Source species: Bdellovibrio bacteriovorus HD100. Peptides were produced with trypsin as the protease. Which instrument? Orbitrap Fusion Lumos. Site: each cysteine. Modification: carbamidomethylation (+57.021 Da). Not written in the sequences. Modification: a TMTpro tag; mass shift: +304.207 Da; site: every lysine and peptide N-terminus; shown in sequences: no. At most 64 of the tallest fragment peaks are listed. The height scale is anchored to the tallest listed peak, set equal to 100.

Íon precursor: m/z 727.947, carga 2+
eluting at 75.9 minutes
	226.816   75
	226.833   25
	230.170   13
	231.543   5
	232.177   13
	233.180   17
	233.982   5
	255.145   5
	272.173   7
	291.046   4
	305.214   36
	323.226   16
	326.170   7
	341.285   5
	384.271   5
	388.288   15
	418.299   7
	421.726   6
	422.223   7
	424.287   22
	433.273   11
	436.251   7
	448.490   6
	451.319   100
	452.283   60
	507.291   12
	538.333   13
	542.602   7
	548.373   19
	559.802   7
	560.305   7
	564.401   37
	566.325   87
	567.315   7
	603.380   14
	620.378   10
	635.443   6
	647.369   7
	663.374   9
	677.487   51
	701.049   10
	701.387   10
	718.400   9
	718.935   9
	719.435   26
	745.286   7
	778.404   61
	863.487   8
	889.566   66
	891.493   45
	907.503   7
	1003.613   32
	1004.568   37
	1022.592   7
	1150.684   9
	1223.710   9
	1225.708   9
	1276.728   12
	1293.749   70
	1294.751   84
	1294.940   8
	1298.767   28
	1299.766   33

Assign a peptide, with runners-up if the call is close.
FNPDLLK (99%)

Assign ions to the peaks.
whole tag = 305.21 | internal-PDL = 326.17 | a1 = 424.29 | y1 = 451.32 | b1 = 452.28 | a2 = 538.33 | y2 = 564.40 | b2 = 566.33 | b3 = 663.37 | y3 = 677.49 | p-H2O^2 = 718.94 | p-NH3^2 = 719.44 | b4 = 778.40 | y5 = 889.57 | b5 = 891.49 | y6 = 1003.61 | b6 = 1004.57

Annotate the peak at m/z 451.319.
m/z 451.319, ion y1, the last residue (K), charge 1+.

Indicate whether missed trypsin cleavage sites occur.
Count: 0.

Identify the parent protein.
Lipoprotein (Bd3634, Q6MHB6), residues 325 to 331.

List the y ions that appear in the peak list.
y1, y2, y3, y5 and y6.